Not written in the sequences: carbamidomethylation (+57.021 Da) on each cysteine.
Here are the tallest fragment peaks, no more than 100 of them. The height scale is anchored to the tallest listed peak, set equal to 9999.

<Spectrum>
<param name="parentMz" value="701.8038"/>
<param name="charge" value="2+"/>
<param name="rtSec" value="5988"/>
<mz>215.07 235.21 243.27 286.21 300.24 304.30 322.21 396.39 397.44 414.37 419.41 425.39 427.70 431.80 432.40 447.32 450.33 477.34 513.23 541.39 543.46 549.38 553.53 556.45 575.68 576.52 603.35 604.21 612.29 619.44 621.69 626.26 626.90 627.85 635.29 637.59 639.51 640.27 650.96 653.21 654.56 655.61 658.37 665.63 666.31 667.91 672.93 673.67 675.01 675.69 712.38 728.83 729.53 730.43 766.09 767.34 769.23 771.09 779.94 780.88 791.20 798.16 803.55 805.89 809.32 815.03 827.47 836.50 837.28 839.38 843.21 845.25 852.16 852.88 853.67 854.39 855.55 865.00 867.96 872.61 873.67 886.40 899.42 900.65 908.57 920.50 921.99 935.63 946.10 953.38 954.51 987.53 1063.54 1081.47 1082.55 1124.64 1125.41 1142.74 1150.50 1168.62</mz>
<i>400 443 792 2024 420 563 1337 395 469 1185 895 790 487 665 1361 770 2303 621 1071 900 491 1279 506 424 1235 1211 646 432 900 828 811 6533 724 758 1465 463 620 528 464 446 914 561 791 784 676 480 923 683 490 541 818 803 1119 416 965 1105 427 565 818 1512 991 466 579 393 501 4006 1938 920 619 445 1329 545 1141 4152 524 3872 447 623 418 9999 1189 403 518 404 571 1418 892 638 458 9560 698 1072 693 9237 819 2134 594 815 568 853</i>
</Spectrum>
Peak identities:
  235.21 y2 +TD
  322.21 y3 +S
  450.33 y4 +Q
  549.38 y5 +V
  712.38 y6 +Y
  827.47 y7 +D
  243.27 b2 +LE
  300.24 b3 +G
  447.32 b4 +F
  854.39 b7 +EDY
  953.38 b8 +V
  1081.47 b9 +Q
  1168.62 b10 +S
  304.30 y3-H2O
  836.50 b7-H2O
  935.63 b8-H2O
  1063.54 b9-H2O
  1150.50 b10-H2O
  419.41 a4
  855.55 b7 M+1
  954.51 b8 M+1
  1082.55 b9 M+1
Candidate peptides:
  LEGFEDYVQSTD (prob. 0.99)
Error: -0.4 ppm; Bond coverage: 9 of 11; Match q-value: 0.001; Protein: Elongation factor 1-beta (tef5, O74173); Residues: 196-207; Protein's organism: Schizosaccharomyces pombe; Peptide ends: one end was not made by the enzyme

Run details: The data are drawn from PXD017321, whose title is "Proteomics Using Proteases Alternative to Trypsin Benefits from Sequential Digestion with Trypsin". The specimen is from Schizosaccharomyces pombe OY26. The study compares proteases alternative to trypsin (elastase, AspN, GluC, chymotrypsin, proteinase K), alone or in sequential digestion with trypsin, for protein identification and sequence coverage in fission yeast whole cell lysates. The runs deposited here are replicate digests of one lysate with AspN or GluC. The sample: strain: oy26; material: whole cell lysate; extract: in-gel digest with GluC. The digesting enzyme was Glu-C. Mass spectrometer: LTQ Orbitrap Elite. Fragmentation method: CID. Expect fragment mass errors of up to 0.5 m/z.